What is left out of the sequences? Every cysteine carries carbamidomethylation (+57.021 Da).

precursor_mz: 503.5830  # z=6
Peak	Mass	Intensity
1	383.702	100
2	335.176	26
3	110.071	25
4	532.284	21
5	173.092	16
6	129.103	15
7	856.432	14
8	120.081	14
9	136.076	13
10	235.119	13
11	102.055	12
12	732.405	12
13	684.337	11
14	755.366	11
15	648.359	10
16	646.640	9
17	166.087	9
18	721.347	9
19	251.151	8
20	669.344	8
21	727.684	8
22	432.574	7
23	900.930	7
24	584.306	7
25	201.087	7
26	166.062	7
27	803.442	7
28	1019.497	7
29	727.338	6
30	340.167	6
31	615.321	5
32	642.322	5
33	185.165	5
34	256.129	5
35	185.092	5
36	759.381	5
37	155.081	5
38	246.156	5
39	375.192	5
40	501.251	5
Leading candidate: AELHYQPQHQYPLRYPNDPHQQTR
Probability correct: 0.60
Close rivals: none found
Observed mass: 3015.454 Da
Peaks accounted for: 102.055 = E immonium | 110.071 = H immonium | 136.076 = Y immonium | 173.092 = a2 | 201.087 = b2 | 235.119 = internal PH | 251.151 = internal LH | 335.176 = y5^2 | 375.192 = y6-NH3^2 | 383.702 = y6^2 | 532.284 = y4 | 642.322 = b15^3 | 669.344 = y5

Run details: Recorded for this sample: material: tempeh; extract: SDS lysate, S-Trap tryptic peptides. Protein digestion was performed with trypsin. Note that the data were acquired on Orbitrap Exploris 480 with HCD fragmentation.